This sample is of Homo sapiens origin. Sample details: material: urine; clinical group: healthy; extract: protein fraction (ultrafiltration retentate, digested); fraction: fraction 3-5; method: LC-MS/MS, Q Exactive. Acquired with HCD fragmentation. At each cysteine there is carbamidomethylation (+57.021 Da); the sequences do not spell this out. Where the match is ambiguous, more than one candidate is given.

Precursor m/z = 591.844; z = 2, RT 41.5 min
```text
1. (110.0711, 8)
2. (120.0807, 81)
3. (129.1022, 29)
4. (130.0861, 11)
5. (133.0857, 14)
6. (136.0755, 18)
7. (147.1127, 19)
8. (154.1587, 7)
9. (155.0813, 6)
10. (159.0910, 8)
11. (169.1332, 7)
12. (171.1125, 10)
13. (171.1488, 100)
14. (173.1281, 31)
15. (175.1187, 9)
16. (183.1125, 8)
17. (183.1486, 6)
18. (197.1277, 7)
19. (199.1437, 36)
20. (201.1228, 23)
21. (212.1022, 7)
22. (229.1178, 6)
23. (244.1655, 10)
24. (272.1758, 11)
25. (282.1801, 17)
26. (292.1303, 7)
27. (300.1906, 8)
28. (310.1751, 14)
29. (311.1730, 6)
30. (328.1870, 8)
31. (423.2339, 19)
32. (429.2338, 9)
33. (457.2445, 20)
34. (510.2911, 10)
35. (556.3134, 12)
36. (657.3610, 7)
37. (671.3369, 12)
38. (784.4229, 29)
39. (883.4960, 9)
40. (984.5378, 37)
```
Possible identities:
1. VVTVIDVFYK - 0.99
Mods: none | Elemental formula: C58H91N11O15 | Bonds covered: 8 of 9 | Protein's organism: Homo sapiens
Matched peaks:
120.0807 → imm F
129.1022 → y1-H2O
130.0861 → y1-NH3
136.0755 → imm Y
147.1127 → y1
171.1488 → a2
173.1281 → int. VT-CO
183.1125 → int. VT-H2O
199.1437 → b2
201.1228 → int. VT
229.1178 → int. ID
282.1801 → b3-H2O
300.1906 → b3
310.1751 → y2
328.1870 → int. VID
429.2338 → int. TVID
457.2445 → y3
556.3134 → y4
671.3369 → y5
784.4229 → y6
883.4960 → y7
984.5378 → y8